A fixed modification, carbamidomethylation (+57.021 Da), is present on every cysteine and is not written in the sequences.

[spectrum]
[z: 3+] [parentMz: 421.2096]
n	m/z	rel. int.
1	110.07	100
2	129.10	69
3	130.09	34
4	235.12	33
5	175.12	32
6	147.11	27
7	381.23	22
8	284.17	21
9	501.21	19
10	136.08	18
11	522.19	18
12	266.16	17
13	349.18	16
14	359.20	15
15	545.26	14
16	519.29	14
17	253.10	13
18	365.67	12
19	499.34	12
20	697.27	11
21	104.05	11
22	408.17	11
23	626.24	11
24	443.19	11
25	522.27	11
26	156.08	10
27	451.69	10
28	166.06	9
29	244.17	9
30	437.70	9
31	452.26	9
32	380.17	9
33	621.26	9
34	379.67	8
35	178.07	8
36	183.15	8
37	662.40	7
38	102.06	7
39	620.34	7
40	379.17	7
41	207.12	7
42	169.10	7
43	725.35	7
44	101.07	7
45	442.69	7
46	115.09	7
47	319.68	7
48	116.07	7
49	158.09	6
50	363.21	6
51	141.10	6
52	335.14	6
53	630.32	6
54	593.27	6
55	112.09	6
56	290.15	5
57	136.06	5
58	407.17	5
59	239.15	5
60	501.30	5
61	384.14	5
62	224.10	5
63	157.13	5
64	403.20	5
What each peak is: 147.11 is y(1), 284.17 is y(2), 381.23 is y(3), 384.14 is b(3), 626.24 is b(5), 697.27 is b(6), 129.10 is y(1)-H2O, 130.09 is y(1)-NH3, 266.16 is y(2)-H2O, 363.21 is y(3)-H2O, 380.17 is internal HQN, 101.07 is imm Q, 104.05 is imm M, 110.07 is imm H
Candidate peptides:
1) MDHQNALAPHK 0.99
Mods: none | Molecular formula: C53H84N18O16S | Error: +2.9 ppm | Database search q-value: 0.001 | Protein match: Wdr1p (NCU00650, Q7SI02) | Protein positions: 735-745 | Residues whose order the peaks leave open: M1-H3, Q4-N5, L7-A8

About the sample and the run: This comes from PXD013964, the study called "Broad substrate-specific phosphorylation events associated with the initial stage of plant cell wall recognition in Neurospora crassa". Sample organism: Neurospora crassa. Mycelia lysed, reduced, alkylated, trypsin digested, C18 desalted; 200 µg peptides enriched for phosphopeptides by Fe3+-NTA IMAC; label-free LC-MS/MS on Q Exactive (HF) for global and phospho-proteome. Sample details: strain: FGSC 2489; genotype: wild type; medium: Vogel's salts, pre-grown on 2% sucrose; treatment: cellobiose; dose: 0.5%; time: 2 minute. Protein digestion was performed with trypsin.